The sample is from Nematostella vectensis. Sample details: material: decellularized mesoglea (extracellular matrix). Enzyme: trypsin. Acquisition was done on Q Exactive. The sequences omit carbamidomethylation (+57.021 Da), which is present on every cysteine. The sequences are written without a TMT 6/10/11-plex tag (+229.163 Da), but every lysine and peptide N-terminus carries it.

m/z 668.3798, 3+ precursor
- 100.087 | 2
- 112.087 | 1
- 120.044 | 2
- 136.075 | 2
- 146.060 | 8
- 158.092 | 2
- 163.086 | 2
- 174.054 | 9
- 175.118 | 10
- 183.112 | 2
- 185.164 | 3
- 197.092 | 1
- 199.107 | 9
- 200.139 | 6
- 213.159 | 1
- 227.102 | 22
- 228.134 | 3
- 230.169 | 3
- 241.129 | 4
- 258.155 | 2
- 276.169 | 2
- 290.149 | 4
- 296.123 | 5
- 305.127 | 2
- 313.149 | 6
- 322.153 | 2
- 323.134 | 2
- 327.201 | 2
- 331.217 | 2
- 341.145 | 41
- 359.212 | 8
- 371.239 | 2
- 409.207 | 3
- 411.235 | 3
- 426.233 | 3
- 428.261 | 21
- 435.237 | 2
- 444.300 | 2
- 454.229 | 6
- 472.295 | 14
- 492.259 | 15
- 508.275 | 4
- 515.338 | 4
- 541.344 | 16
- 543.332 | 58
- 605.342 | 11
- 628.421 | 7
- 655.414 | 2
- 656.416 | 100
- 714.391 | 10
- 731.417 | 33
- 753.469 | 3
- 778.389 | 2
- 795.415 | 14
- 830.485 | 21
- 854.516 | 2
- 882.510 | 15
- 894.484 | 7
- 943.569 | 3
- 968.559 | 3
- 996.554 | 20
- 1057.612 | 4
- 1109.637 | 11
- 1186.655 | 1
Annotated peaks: 175.12 = y1 +R, 322.15 = y2 +M(+15.99), 435.24 = y3 +L, 492.26 = y4 +G, 605.34 = y5 +I, 795.42 = y6 +W(+3.99), 894.48 = y7 +V, 359.21 = b1 +E, 472.30 = b2 +L, 543.33 = b3 +A, 656.42 = b4 +L, 753.47 = b5 +P, 882.51 = b6 +E, 996.55 = b7 +N, 1109.64 = b8 +L, 158.09 = y1-NH3, 258.16 = y2-CH4SO, 305.13 = y2-NH3, 371.24 = y3-CH4SO, 428.26 = y4-CH4SO, 541.34 = y5-CH4SO, 731.42 = y6-CH4SO, 778.39 = y6-NH3, 830.49 = y7-CH4SO, 943.57 = y8-CH4SO, 1057.61 = y9-CH4SO, 1186.66 = y10-CH4SO, 331.22 = a1, 444.30 = a2, 515.34 = a3, 628.42 = a4, 854.52 = a6, 968.56 = a7, 185.16 = int. LV-CO, 199.11 = int. PE-CO, 200.14 = int. NL-CO, 213.16 = int. LV, 227.10 = int. PE, 228.13 = int. NL, 290.15 = int. VW(+3.99), 323.13 = int. PEN-H2O, 327.20 = int. NLV, 341.15 = int. PEN, 454.23 = int. LPEN, 112.09 = imm(R-NH3), 230.17 = whole tag
First choice: ELALPENLVW(+3.99)IGLM(+15.99)R (90%)
Chemical formula: C88[13C]4H152N21[15N]O25S
Calculated mass: 2002.1124 Da
Explained intensity: 89%
Bonds covered: 14 of 14
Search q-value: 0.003
From protein: C-type lectin domain-containing protein (NEMVEDRAFT_v1g66344, A7RGE2)
Order taken from the database: none